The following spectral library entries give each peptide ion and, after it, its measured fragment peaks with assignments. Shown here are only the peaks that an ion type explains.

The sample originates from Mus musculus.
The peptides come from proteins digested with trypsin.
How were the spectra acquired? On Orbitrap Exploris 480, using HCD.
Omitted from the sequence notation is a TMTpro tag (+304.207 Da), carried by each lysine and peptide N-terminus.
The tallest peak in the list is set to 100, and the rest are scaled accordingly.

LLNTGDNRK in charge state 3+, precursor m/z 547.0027
304.214	12	y2^2+
305.216	49	intact tag
361.238	100	y3^2+
390.306	23	a1
418.302	71	b1
451.324	35	y1
531.387	35	b2
611.351	13	y8^2+
645.430	25	b3
721.469	14	y3
746.479	14	b4
893.518	9	y5
918.528	54	b6
994.567	9	y6
1221.697	11	y8
1222.698	11	y8 isotope
Certainty: 99%

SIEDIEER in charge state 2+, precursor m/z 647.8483
158.093	11	y1-17
175.120	74	y1
243.136	4	int. IE
245.079	3	int. ED
286.153	5	y2-18
287.137	7	y2-17
304.163	72	y2
305.216	6	intact tag
358.163	6	int. IED
392.248	14	b1
416.180	3	y3-17
433.207	8	y3
477.339	3	a2
505.333	8	b2
529.265	4	y4-17
546.291	100	y4
606.380	2	a3
634.378	12	b3
638.843	5	prec-18^2+
644.292	5	y5-17
661.319	24	y5
731.395	4	b4-18
749.405	75	b4
790.361	6	y6
834.493	4	a5
862.491	15	b5
903.447	4	y7
963.538	3	a6
991.535	16	b6
1120.573	3	b7
Certainty: 99%